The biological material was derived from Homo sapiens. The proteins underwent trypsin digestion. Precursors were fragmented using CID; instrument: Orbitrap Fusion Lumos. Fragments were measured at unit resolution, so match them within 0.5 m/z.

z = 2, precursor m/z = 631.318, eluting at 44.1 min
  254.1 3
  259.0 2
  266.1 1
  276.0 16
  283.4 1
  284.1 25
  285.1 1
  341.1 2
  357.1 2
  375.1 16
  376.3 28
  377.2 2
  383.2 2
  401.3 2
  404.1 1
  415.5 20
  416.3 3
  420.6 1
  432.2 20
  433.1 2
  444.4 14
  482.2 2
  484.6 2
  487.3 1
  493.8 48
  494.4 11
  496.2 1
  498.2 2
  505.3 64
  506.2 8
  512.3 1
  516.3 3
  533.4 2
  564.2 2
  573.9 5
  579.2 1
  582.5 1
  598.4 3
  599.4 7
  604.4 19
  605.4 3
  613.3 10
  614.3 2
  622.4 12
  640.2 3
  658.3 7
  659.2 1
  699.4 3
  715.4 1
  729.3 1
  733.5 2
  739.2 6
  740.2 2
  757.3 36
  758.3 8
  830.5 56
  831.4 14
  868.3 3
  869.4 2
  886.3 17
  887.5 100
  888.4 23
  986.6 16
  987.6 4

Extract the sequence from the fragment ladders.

Precursor m/z = 631.318, charge = 2+, neutral mass = 1260.621 Da.

y ladder, starting at 19.018 for water plus a proton, read from the C-terminus:
y1 376.3: +357.3 = K(+229.16)
y2 505.3: +129.0 = E
y3 604.4: +99.1 = V
y4 733.5: +129.1 = E
y5 830.5: +97.0 = P
y6 887.5: +57.0 = G
y7 986.6: +99.1 = V
Gap between the last y ion and the whole peptide (MH+): 275.0 = maybe C(+57.02) + D, or F + Q, or M(+15.99) + Q; order not shown

The b ions, taken from the N-terminus, build up from a proton (1.007):
b2 276.0: +275.0 = maybe C(+57.02) + D, or F + Q, or M(+15.99) + Q; order not shown
b3 375.1: +99.1 = V
b4 432.2: +57.1 = G
b6 658.3: +226.1 = maybe E + P, or L/I + L/I; order not shown
b7 757.3: +99.0 = V
b8 886.3: +129.0 = E
(MH+ - H2O) less the final b ion: 357.3 = K(+229.16)

Partial sequence: {275.0}VGPEVEK[+229.1629].

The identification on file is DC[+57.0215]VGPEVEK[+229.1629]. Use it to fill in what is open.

Gap 275.0 -> DC[+57.0215] (275.058)
The whole peptide comes to 1260.622 Da, against 1260.621 measured.

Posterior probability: 0.99
Fragment assignments:
276.0	b2
375.1	b3
376.3	y1
377.2	y1 isotope
432.2	b4
433.1	b4 isotope
444.4	y6^2
493.8	y7^2
505.3	y2
506.2	y2 isotope
573.9	y8^2
604.4	y3
605.4	y3 isotope
622.4	precursor-H2O^2
640.2	b6-H2O
658.3	b6
659.2	b6 isotope
733.5	y4
739.2	b7-H2O
740.2	b7-H2O isotope
757.3	b7
758.3	b7 isotope
830.5	y5
831.4	y5 isotope
868.3	b8-H2O
886.3	b8
887.5	y6
888.4	y6 isotope
986.6	y7
987.6	y7 isotope